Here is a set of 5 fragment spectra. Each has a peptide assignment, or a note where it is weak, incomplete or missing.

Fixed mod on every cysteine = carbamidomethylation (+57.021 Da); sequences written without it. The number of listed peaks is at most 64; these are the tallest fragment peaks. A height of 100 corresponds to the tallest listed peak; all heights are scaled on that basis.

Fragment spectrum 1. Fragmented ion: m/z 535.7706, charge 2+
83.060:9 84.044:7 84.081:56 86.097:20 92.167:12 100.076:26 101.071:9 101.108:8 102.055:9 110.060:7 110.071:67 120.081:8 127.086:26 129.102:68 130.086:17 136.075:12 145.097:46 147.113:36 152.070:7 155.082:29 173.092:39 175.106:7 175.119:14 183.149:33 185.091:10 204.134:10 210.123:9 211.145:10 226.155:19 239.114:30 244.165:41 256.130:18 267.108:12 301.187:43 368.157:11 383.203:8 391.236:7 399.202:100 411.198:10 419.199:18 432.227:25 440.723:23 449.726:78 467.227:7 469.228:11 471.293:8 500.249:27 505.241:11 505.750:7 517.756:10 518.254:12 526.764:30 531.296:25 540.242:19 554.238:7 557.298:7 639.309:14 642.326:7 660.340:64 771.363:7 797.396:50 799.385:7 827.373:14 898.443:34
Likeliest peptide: ATTHEVMGPK
Certainty: firm, 99%
Ions assigned: 147.113 y1 +K, 244.165 y2 +P, 301.187 y3 +G, 432.227 y4 +M, 531.296 y5 +V, 660.340 y6 +E, 797.396 y7 +H, 399.202 y7++, 898.443 y8 +T, 449.726 y8++, 500.249 y9++ +T, 173.092 b2 +AT, 411.198 b4 +TH, 540.242 b5 +E, 639.309 b6 +V, 827.373 b8 +MG, 129.102 y1-H2O, 130.086 y1-NH3, 226.155 y2-H2O, 642.326 y6-H2O, 440.723 y8-H2O++, 155.082 b2-H2O, 256.130 b3-H2O, 145.097 a2, 383.203 a4, 526.764 precursor-H2O++, 239.114 TH internal, 267.108 HE internal, 368.157 THE internal, 467.227 THEV internal, 84.044 immonium E-H2O, 84.081 immonium K-NH3, 101.108 immonium K, 102.055 immonium E, 110.071 immonium H

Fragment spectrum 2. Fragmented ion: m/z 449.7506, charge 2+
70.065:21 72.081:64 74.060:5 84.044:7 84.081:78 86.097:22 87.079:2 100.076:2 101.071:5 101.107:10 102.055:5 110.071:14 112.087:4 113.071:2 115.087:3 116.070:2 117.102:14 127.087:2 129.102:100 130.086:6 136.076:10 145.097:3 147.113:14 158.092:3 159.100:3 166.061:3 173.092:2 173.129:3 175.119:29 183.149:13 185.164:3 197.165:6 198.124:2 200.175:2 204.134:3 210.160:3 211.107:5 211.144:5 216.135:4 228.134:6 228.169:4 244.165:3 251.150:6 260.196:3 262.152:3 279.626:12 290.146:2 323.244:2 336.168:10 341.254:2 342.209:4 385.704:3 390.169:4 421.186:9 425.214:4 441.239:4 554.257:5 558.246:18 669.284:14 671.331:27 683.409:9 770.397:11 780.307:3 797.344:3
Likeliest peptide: KVLHMDR
Certainty: firm, 99%
Ions assigned: 175.119 y1 +R, 290.146 y2 +D, 421.186 y3 +M, 558.246 y4 +H, 279.626 y4++, 671.331 y5 +L, 336.168 y5++, 770.397 y6 +V, 385.704 y6++, 228.169 b2 +KV, 341.254 b3 +L, 158.092 y1-NH3, 210.160 b2-H2O, 211.144 b2-NH3, 323.244 b3-H2O, 101.107 a1, 200.175 a2, 441.239 precursor-NH3++, 72.081 immonium V, 84.081 immonium K-NH3, 86.097 immonium L/I, 110.071 immonium H, 112.087 immonium R-NH3

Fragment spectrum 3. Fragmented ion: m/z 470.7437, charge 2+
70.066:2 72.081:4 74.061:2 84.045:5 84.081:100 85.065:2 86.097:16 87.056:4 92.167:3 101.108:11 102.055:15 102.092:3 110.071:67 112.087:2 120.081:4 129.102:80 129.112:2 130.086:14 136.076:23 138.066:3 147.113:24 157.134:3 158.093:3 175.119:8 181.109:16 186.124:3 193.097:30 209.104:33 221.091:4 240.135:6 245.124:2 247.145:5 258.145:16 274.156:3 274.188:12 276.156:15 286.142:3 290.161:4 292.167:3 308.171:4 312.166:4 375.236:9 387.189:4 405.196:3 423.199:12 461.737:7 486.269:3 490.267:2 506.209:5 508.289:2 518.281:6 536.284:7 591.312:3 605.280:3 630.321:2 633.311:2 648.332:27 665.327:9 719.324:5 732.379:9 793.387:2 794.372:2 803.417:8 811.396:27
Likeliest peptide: HAVDIEEK
Certainty: firm, 99%
Ions assigned: 147.113 y1 +K, 276.156 y2 +E, 405.196 y3 +E, 518.281 y4 +I, 633.311 y5 +D, 732.379 y6 +V, 803.417 y7 +A, 209.104 b2 +HA, 308.171 b3 +V, 423.199 b4 +D, 536.284 b5 +I, 665.327 b6 +E, 794.372 b7 +E, 129.102 y1-H2O, 130.086 y1-NH3, 258.145 y2-H2O, 387.189 y3-H2O, 290.161 b3-H2O, 181.109 a2, 508.289 a5, 461.737 precursor-H2O++, 286.142 AVD internal, 72.081 immonium V, 84.045 immonium E-H2O, 84.081 immonium K-NH3, 86.097 immonium L/I, 101.108 immonium K, 102.055 immonium E, 110.071 immonium H

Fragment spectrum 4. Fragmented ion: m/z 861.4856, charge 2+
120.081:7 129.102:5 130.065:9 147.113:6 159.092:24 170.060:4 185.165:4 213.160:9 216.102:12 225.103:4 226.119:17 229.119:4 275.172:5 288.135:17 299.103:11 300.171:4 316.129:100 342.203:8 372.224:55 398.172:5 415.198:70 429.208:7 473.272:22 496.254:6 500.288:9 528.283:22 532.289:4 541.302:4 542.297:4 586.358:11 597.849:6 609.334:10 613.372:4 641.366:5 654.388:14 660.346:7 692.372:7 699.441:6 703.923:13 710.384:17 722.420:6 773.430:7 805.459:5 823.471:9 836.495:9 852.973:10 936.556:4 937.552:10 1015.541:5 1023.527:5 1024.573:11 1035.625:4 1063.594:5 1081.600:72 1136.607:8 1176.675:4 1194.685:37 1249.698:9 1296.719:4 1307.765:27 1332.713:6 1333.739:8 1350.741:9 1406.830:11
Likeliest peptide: WEVLIGSTHILTPQK
Certainty: firm, 99%
Ions assigned: 147.113 y1 +K, 275.172 y2 +Q, 372.224 y3 +P, 473.272 y4 +T, 586.358 y5 +L, 699.441 y6 +I, 836.495 y7 +H, 937.552 y8 +T, 1024.573 y9 +S, 1081.600 y10 +G, 541.302 y10++, 1194.685 y11 +I, 597.849 y11++, 1307.765 y12 +L, 654.388 y12++, 1406.830 y13 +V, 703.923 y13++, 316.129 b2 +WE, 415.198 b3 +V, 528.283 b4 +L, 641.366 b5 +I, 1023.527 b9, 1136.607 b10 +I, 1249.698 b11 +L, 1350.741 b12 +T, 129.102 y1-H2O, 1063.594 y10-H2O, 1176.675 y11-H2O, 288.135 a2, 500.288 a4, 613.372 a5, 852.973 precursor-NH3++, 185.165 VL-CO internal, 213.160 VL internal, 226.119 PQ internal, 229.119 EV internal, 342.203 EVL internal, 159.092 immonium W

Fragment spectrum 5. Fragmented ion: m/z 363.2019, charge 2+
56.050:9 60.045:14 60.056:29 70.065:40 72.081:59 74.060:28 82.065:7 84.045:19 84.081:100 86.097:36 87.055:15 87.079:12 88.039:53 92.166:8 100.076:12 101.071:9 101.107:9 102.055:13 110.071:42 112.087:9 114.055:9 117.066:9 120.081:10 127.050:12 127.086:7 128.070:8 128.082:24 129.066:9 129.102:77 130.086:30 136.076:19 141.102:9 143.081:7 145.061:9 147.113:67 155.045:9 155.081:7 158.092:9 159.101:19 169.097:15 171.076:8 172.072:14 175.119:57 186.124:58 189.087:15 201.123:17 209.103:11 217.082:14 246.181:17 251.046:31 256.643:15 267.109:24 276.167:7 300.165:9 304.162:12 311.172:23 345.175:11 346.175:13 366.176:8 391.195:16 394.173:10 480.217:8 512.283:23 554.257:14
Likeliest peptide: no confident match

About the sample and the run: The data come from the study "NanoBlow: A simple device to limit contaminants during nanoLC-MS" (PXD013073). Sample origin: Mus musculus. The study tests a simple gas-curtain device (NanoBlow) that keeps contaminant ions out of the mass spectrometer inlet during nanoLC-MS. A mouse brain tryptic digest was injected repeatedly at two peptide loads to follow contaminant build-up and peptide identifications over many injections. Whole mouse brain lysed in SDC, reduced/alkylated, trypsin digested, HLB-SPE cleanup; Easy-nLC 1000 with 7 cm C18-AQ column, 12 or 120 min gradients, Q Exactive positive mode, top-15 DDA HCD. Proteolysis: trypsin. The fragmentation method was HCD, and the measurements were made on Q Exactive.